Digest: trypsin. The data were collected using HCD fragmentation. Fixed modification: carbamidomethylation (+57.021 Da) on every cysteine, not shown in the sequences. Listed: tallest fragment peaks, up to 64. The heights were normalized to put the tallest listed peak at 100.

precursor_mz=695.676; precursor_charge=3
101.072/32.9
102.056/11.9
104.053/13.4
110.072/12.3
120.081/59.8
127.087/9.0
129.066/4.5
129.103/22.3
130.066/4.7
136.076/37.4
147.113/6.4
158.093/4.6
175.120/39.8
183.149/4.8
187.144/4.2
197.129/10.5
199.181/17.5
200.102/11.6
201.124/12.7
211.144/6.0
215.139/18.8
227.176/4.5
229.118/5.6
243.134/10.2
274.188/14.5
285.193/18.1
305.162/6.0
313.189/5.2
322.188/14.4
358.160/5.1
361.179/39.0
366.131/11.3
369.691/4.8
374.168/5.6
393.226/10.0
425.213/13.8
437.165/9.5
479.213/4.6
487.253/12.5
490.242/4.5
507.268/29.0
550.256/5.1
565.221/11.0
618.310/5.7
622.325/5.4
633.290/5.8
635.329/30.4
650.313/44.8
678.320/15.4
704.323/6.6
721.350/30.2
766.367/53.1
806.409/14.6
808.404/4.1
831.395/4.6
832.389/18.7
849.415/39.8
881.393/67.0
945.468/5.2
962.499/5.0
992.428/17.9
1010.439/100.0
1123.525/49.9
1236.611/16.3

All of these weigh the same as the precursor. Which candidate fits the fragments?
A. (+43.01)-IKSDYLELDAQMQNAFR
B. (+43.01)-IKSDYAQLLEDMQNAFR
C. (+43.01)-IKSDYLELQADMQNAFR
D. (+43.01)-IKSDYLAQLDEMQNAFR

(+43.01)-IKSDYAQLLEDMQNAFR (B).

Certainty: 0.99
Fragment matches: 101.072 imm(Q), 102.056 imm(E), 104.053 imm(M), 120.081 imm(F), 129.103 a1, 136.076 imm(Y), 158.093 y1-NH3, 175.120 y1, 199.181 internal LL-CO, 200.102 internal AQ, 215.139 internal LE-CO, 227.176 internal LL, 243.134 internal LE, 285.193 b2, 305.162 y2-NH3, 313.189 internal AQL, 322.188 y2, 358.160 internal LED, 361.179 b6++, 366.131 internal SDY, 393.226 y3, 425.213 b7++, 437.165 internal SDYA, 487.253 b4, 490.242 y4-NH3, 507.268 y4, 618.310 y5-NH3, 622.325 a5, 633.290 b5-NH3, 635.329 y5, 650.313 b5, 704.323 b6-NH3, 721.350 b6, 766.367 y6, 831.395 b7-H2O, 832.389 b7-NH3, 849.415 b7, 881.393 y7, 945.468 b8-NH3, 962.499 b8, 992.428 y8-H2O, 1010.439 y8, 1123.525 y9, 1236.611 y10